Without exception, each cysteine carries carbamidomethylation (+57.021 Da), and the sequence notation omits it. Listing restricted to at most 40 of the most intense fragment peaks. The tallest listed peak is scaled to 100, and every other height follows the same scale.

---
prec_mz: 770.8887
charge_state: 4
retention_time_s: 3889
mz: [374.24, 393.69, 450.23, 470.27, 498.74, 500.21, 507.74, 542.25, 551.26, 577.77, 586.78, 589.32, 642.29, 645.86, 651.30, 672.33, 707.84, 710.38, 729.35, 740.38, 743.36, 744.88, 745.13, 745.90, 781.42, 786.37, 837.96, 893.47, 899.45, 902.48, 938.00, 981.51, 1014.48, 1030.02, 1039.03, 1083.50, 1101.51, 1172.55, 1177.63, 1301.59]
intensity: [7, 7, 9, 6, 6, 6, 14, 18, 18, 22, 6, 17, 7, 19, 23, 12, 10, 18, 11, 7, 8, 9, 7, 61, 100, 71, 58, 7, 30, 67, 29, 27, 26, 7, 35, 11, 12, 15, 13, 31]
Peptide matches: not identified
Observed mass: 3079.526 Da

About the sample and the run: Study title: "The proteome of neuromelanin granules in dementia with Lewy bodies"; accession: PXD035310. Sample source (organism): Homo sapiens. Protease: trypsin. Fragmentation: HCD; instrument: Orbitrap Fusion Lumos.